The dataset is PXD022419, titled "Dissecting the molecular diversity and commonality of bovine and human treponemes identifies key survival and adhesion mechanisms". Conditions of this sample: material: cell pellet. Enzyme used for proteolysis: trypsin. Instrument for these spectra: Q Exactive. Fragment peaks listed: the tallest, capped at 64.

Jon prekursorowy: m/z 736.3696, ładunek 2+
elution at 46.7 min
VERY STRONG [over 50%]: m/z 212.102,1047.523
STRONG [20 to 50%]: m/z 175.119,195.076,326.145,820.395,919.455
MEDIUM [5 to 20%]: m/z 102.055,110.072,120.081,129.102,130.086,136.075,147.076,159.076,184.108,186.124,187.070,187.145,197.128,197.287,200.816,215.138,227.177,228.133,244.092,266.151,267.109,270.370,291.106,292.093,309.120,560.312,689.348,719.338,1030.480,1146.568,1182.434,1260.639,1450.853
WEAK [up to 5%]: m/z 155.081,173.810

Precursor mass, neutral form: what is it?
1470.725 Da. Working: subtract the proton mass 1.00728 from the m/z, then multiply by 2.

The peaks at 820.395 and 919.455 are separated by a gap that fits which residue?
The spacing of 99.060 matches valine (V), whose residue mass is 99.068.

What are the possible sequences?
NPNVGAVMEGTGGIR - 0.99

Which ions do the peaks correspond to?
| m/z | ion |
|---|---|
| 175.119 | y1+ |
| 560.312 | y6+ |
| 820.395 | y8+ |
| 919.455 | y9+ |
| 1047.523 | y11+ |
| 1260.639 | y13+ |
| 212.102 | b2+ |
| 326.145 | b3+ |
| 195.076 | b2-NH3+ |
| 309.120 | b3-NH3+ |
| 184.108 | a2+ |
| 159.076 | int(GT) |
| 187.070 | int(EG) |
| 228.133 | int(VGA) |
| 102.055 | E immonium |